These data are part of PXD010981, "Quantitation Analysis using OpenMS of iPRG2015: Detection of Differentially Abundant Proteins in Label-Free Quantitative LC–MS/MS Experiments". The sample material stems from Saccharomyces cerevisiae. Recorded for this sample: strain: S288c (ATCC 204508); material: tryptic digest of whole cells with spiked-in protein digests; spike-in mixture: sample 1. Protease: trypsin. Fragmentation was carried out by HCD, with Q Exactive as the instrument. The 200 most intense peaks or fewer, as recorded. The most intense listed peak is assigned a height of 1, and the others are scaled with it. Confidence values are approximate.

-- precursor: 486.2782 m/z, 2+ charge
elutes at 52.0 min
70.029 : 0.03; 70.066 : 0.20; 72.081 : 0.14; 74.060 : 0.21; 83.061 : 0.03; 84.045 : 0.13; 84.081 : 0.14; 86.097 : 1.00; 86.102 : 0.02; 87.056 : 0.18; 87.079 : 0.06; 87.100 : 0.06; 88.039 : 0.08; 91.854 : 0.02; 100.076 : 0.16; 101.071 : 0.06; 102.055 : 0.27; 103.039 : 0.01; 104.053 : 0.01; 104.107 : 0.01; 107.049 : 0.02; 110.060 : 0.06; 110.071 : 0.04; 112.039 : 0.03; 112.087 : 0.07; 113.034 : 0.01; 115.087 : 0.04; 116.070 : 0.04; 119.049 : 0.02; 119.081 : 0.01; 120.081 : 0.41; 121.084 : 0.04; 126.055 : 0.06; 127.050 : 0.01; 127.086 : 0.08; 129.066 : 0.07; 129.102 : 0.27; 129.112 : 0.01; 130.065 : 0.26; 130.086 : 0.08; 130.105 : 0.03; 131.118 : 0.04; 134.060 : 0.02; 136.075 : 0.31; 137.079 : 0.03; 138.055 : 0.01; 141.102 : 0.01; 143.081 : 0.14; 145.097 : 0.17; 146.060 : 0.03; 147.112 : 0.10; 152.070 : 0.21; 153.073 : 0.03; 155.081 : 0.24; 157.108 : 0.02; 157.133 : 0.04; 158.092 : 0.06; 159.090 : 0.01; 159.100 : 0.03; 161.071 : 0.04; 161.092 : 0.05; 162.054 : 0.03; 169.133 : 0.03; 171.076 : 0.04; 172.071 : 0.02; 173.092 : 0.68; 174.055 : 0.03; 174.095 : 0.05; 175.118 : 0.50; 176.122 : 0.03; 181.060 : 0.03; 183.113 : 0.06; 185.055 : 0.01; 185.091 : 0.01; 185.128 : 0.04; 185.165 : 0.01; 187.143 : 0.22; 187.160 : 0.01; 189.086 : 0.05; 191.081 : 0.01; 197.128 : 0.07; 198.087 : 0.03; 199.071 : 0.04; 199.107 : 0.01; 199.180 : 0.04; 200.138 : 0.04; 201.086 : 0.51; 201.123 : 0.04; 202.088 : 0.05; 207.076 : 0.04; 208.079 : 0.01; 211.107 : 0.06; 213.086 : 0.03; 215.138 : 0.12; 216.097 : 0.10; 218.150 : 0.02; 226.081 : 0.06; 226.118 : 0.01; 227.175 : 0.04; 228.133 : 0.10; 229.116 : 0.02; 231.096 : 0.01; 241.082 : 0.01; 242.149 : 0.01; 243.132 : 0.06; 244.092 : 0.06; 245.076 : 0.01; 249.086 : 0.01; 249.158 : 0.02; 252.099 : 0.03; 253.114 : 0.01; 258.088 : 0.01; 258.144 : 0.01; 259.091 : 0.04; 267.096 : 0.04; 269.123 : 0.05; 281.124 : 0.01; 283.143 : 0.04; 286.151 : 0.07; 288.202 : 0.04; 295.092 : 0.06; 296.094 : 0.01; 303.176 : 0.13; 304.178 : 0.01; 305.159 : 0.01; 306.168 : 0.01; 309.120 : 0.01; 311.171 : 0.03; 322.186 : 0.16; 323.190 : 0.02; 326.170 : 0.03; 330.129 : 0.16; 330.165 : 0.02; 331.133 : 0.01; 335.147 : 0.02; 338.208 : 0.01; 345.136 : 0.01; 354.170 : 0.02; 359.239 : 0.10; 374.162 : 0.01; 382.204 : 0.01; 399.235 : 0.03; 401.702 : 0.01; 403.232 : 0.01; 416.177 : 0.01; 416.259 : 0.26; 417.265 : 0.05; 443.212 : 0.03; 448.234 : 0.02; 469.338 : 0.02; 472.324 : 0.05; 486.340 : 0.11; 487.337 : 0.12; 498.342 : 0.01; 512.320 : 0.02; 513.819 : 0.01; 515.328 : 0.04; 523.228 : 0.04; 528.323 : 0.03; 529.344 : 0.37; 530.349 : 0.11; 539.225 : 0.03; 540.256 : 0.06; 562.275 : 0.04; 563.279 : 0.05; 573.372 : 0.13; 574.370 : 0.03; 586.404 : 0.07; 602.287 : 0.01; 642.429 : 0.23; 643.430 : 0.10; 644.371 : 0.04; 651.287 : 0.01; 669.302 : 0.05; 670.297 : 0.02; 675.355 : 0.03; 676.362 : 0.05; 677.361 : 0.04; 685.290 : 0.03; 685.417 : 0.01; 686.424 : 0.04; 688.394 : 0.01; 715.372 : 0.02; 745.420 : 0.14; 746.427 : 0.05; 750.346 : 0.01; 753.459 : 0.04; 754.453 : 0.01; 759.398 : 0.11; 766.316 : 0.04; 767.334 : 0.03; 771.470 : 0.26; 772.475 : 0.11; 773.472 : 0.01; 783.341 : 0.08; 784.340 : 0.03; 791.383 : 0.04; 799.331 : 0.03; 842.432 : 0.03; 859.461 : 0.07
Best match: AEEILLQR 0.99
Theoretical neutral mass: 970.5447 Da | Error: -3.0 ppm | Intensity explained: 38% | Backbone bonds with an ion: 6 of 7 | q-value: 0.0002 | Protein match: Essential for maintenance of the cell wall protein 1 (EMW1, P42842) | Position in protein: 555-562 | Residues whose order the peaks leave open: A1-E2
Ion assignments: Imm-L/I = 86.097, a2 = 173.092, b2 = 201.086, y1 = 175.118, y4 = 529.344, Imm-E = 102.055, y3 = 416.259, y6 = 771.470, y5 = 642.429, b3 = 330.129, y2 = 303.176, Imm-E-H2O = 84.045, y6 iso1 = 772.475, y4 iso1 = 530.349, y5 iso1 = 643.430, Imm-R-NH3 = 112.087, y2-NH3 = 286.151, y1-NH3 = 158.092, Imm-Q = 101.071, y3 iso1 = 417.265, a2 iso1 = 174.095, b2 iso1 = 202.088, y6-H2O = 753.459, y3-NH3 = 399.235, b4 = 443.212, y1 iso1 = 176.122, y1-H2O = 157.108, y4-NH3 = 512.320, y2 iso1 = 304.178, y6 iso2 = 773.472, b3 iso1 = 331.133, Imm-R = 129.112